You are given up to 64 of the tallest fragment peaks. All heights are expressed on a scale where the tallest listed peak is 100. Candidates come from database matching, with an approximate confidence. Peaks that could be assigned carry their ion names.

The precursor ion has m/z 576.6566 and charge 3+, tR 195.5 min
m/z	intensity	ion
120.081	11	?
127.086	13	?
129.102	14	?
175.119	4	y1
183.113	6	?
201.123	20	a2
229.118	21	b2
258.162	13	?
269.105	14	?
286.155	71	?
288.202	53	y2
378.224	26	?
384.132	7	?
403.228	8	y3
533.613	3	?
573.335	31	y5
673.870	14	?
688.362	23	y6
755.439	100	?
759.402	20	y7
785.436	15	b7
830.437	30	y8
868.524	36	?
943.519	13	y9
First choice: LDSLDKIIAADGIDLR
Probability correct: 99%
Mods: none
Monoisotopic mass: 1726.9465 Da
Precursor mass error: +0.8 ppm
Share of listed intensity explained: 42%
Cleavages seen: 9 of 15
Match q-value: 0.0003
Source protein: DNA ligase (ligA, Q88F25)
Residues: 633-648
Species: Pseudomonas putida
Precursor neutral mass: 1726.948 Da
Stretches of unproven order: L1-D2, S3-I7, G12-I13

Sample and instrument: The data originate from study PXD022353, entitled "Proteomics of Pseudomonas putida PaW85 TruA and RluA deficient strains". The sample was sourced from Pseudomonas putida KT2440. Sample conditions: strain: PaW85 (KT2440 isogenic); material: whole cells; genotype: truA deletion; medium: M9 glucose + casamino acids; time: mid-log phase. Digestion enzyme: trypsin. Mass spectrometer used: LTQ Orbitrap XL.